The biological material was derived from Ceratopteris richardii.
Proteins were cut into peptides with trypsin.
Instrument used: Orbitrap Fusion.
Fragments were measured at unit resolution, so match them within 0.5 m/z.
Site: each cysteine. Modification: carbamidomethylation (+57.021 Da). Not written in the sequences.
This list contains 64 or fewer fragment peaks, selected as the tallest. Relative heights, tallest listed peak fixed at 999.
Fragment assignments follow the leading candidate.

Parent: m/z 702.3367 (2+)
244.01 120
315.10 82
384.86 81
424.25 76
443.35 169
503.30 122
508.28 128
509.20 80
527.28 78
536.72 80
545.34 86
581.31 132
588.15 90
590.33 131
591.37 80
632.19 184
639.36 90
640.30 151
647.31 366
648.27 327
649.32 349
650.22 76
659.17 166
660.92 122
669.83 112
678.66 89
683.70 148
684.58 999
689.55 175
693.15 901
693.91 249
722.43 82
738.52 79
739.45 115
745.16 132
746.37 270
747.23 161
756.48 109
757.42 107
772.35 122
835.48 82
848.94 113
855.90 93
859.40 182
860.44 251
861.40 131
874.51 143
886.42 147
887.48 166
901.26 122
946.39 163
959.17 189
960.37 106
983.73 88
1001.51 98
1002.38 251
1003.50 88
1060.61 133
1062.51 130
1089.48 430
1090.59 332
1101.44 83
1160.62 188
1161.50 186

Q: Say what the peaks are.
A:
* 244.01 = b2
* 315.10 = b3
* 503.30 = y4
* 545.34 = y10^2+
* 632.19 = y5
* 659.17 = b7
* 693.15 = precursor-H2O^2+
* 745.16 = y6
* 772.35 = b8
* 874.51 = y7
* 901.26 = b9
* 1002.38 = y9
* 1003.50 = y9 iso1
* 1089.48 = y10
* 1090.59 = y10 iso1
* 1160.62 = y11

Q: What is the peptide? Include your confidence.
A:
- DQASGAELEVQEK [99%]

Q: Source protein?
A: eRF1/Pelota-like N-terminal domain-containing protein (KP509_37G011000, A0A8T2Q7I3), residues 360 to 372 (other genes whose proteins hold it: 1).

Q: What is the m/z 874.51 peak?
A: For m/z 874.51, the assignment is y7: the last 7 residues (ELEVQEK), charge 1+.